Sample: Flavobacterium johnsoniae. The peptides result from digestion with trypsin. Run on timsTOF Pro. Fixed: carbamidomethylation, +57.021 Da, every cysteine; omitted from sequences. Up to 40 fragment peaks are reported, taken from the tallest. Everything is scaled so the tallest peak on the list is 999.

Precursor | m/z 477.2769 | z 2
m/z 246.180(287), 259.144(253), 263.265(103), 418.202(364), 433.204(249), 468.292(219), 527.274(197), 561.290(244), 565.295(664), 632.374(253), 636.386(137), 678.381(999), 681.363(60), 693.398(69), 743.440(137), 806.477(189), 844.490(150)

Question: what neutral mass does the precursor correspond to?
Applying (m/z − 1.00728) × 2 yields 952.539 Da.

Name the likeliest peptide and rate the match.
FKIFGDVK, very strong

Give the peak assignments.
246.180 y2; 259.144 b2-NH3; 565.295 y5; 678.381 y6; 806.477 y7

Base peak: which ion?
m/z 678.381 = y6; the last 6 residues (IFGDVK), charge 1+.

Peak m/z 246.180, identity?
m/z 246.180: y2, the last 2 residues (VK), charge 1+.